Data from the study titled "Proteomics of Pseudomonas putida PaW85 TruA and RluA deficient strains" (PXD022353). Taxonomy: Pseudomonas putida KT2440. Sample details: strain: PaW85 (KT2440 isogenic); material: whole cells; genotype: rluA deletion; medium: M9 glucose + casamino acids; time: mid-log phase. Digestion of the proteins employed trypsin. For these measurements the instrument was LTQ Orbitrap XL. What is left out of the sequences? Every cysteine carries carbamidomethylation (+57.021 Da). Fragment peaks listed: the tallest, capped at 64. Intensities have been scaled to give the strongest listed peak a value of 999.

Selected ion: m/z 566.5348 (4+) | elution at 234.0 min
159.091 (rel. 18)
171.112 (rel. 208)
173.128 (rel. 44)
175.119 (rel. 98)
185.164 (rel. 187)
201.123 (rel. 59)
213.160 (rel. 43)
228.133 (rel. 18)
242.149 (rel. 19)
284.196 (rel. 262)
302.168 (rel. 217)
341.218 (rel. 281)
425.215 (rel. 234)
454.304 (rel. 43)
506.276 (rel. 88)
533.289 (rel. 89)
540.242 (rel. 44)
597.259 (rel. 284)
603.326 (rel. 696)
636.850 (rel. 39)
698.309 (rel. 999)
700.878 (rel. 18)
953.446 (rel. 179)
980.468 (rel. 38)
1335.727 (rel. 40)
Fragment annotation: y6+ 698.31 | y5+ 597.26 | b3+ 284.20 | y3+ 425.22 | b2+ 171.11 | internal-LV-CO 185.16 | y1+ 175.12 | internal-VT 201.12 | y4+ 540.24 | internal-VT-CO 173.13 | internal-LV 213.16 | internal-LN 228.13
Putative IDs:
* GLLVTELMGHGLNMVTGDYSR	0.90
Modified residues: none | Calculated monoisotopic mass: 2262.1137 Da | Error: -1.6 ppm | Share of listed intensity explained: 58% | Protein's organism: Pseudomonas putida | Residues the ladder does not order: G1-L2, V4-V15, Y19-S20